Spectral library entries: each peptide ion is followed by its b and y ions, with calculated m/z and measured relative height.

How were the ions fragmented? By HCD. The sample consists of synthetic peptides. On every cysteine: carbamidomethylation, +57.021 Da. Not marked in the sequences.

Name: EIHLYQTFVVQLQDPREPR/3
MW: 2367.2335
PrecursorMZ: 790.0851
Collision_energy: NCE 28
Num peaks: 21
175.119 110 y1
243.134 24 b2
272.172 370 y2
327.688 772 y5²⁺
380.193 467 b3
493.277 192 b4
619.336 34 y10²⁺
654.368 276 y5
656.340 109 b5
742.404 73 y12²⁺
769.395 46 y6
792.928 184 y13²⁺
856.958 337 y14²⁺
857.944 139 b14²⁺
938.489 999 y15²⁺
995.031 553 y16²⁺
1032.515 40 b8
1049.042 69 b17²⁺
1063.561 124 y17²⁺
1230.652 39 b10
1714.880 44 b14

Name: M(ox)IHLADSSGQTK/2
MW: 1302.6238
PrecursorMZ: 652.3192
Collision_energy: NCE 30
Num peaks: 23
147.113 124 y1
248.160 167 y2
261.127 53 b2
376.219 11 y3
398.186 388 b3
433.241 60 y4
511.270 152 b4
520.273 48 y5
522.259 999 y10²⁺
528.743 15 b10²⁺
578.801 44 y11²⁺
582.307 71 b5
607.305 228 y6
697.334 98 b6
722.332 186 y7
784.366 17 b7
793.369 738 y8
871.398 51 b8
906.453 562 y9
928.419 21 b9
1043.512 347 y10
1056.478 101 b10
1157.526 43 b11

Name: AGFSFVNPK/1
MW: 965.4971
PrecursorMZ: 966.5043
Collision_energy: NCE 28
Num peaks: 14
147.113 71 y1
244.166 313 y2
276.134 63 b3
358.208 999 y3
363.166 141 b4
457.277 294 y4
510.235 268 b5
604.345 120 y5
609.303 268 b6
691.377 127 y6
723.346 325 b7
820.399 54 b8
838.446 53 y7
895.467 34 y8

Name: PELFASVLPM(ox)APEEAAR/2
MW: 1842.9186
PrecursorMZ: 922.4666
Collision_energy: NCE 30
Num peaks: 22
175.119 44 y1
227.103 388 b2
246.156 19 y2
317.193 36 y3
340.187 450 b3
446.236 20 y4
487.255 156 b4
494.232 51 y9²⁺
558.292 162 b5
645.324 142 b6
672.331 113 y6
743.368 43 y7
744.393 88 b7
809.419 20 y15²⁺
857.477 114 b8
987.456 999 y9
1100.541 377 y10
1101.565 106 b10
1199.609 109 y11
1286.641 219 y12
1357.678 140 y13
1504.746 89 y14

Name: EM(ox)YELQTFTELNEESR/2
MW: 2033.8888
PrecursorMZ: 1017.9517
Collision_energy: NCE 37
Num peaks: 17
175.119 297 y1
262.151 547 y2
277.085 678 b2
391.194 250 y3
440.149 277 b3
520.236 114 y4
569.191 130 b4
634.279 281 y5
747.363 495 y6
876.406 273 y7
977.453 651 y8
1124.522 647 y9
1225.570 999 y10
1353.628 652 y11
1466.712 490 y12
1595.755 140 y13
1758.818 60 y14

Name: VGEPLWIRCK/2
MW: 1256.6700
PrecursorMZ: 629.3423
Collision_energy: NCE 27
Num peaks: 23
147.113 26 y1
157.097 78 b2
286.140 105 b3
307.143 30 y2
381.708 15 y5²⁺
383.193 18 b4
438.250 11 y6²⁺
463.245 74 y3
486.776 999 y7²⁺
496.277 37 b5
551.297 95 y8²⁺
556.289 5 b9²⁺
576.329 122 y4
579.808 164 y9²⁺
682.356 40 b6
762.408 197 y5
795.440 19 b7
875.492 51 y6
951.541 19 b8
972.545 309 y7
1101.587 12 y8
1111.572 11 b9
1158.609 25 y9

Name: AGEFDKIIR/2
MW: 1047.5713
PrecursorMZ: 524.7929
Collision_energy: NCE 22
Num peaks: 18
129.066 183 b2
175.119 482 y1
258.108 425 b3
288.203 199 y2
396.242 732 y6²⁺
401.287 292 y3
405.177 110 b4
460.764 724 y7²⁺
489.274 999 y8²⁺
520.204 413 b5
529.382 767 y4
644.409 539 y5
648.299 94 b6
761.383 169 b7
791.477 522 y6
874.467 318 b8
920.520 148 y7
977.541 44 y8

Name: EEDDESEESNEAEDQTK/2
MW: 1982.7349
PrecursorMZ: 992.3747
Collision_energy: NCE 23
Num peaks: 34
147.113 145 y1
259.092 77 b2
374.119 42 b3
376.219 180 y3
489.146 142 b4
491.246 584 y4
618.189 391 b5
620.289 410 y5
683.784 10 y12²⁺
691.326 602 y6
705.221 217 b6
748.305 47 y13²⁺
805.819 51 y14²⁺
820.368 267 y7
834.264 322 b7
863.332 252 y15²⁺
927.853 41 y16²⁺
934.411 388 y8
963.306 415 b8
1021.443 999 y9
1050.338 133 b9
1150.486 687 y10
1164.381 78 b10
1279.528 300 y11
1293.424 186 b11
1364.461 106 b12
1366.560 507 y12
1493.503 110 b13
1495.603 61 y13
1608.530 33 b14
1610.630 32 y14
1725.657 29 y15
1736.589 11 b15
1837.637 10 b16

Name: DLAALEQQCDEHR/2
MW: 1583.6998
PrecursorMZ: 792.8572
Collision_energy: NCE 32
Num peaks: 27
175.119 176 y1
229.118 665 b2
300.155 999 b3
312.178 252 y2
371.193 691 b4
422.672 6 y6²⁺
441.220 188 y3
484.277 131 b5
486.701 40 y7²⁺
551.223 95 y8²⁺
556.247 98 y4
607.765 170 y9²⁺
613.319 50 b6
643.283 185 y10²⁺
678.802 176 y11²⁺
716.278 266 y5
735.344 31 y12²⁺
741.378 12 b7
844.337 318 y6
869.436 14 b8
972.395 428 y7
1029.467 4 b9
1101.438 686 y8
1214.522 419 y9
1285.559 220 y10
1356.596 94 y11
1410.595 10 b12

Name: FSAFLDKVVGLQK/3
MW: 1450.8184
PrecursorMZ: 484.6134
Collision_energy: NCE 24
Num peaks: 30
147.113 36 y1
235.108 183 b2
272.676 12 y5²⁺
275.171 23 y2
306.145 39 b3
322.211 3 y6²⁺
386.258 29 y7²⁺
388.255 11 y3
405.213 6 b7²⁺
443.771 30 y8²⁺
445.277 134 y4
453.213 14 b4
454.747 10 b8²⁺
500.314 105 y9²⁺
504.282 9 b9²⁺
544.345 129 y5
566.297 8 b5
573.848 240 y10²⁺
609.366 861 y11²⁺
643.414 66 y6
652.882 999 y12²⁺
681.324 17 b6
771.509 30 y7
809.419 25 b7
886.536 53 y8
908.488 38 b8
999.620 27 y9
1064.578 3 b10
1146.688 3 y10
1177.662 2 b11